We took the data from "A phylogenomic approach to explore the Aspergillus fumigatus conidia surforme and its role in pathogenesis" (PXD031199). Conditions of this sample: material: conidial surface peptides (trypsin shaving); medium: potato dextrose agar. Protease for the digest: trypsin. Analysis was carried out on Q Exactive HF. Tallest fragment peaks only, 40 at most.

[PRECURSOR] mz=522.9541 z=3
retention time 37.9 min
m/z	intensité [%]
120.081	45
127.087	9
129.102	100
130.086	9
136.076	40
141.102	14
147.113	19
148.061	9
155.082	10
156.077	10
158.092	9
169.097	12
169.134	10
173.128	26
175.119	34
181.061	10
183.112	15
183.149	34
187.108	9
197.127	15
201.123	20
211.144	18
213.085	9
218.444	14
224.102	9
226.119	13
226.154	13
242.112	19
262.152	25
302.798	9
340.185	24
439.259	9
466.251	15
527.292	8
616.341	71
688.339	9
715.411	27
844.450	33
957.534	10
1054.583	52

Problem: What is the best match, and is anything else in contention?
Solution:
1) ISSGPAPIEVPKESR [0.99]

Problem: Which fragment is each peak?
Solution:
- y1, 175.119
- y2, 262.152
- y5, 616.341
- y6, 715.411
- y7, 844.450
- y8, 957.534
- y9, 1054.583
- b2, 201.123
- y1-NH3, 158.092
- b2-H2O, 183.112
- a2, 173.128
- int(SGP-H2O), 224.102
- int(GPA), 226.119
- int(SGP), 242.112
- int(PIE), 340.185

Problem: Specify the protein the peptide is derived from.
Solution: GTPase-activating protein SAC7 (CNMCM8927_003388, A0AAN6BL07, Aspergillus lentulus), residues 760 to 774 (other genes whose proteins hold it: 3).

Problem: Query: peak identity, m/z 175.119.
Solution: It is y1 at m/z 175.119: the last residue (R), charge 1+.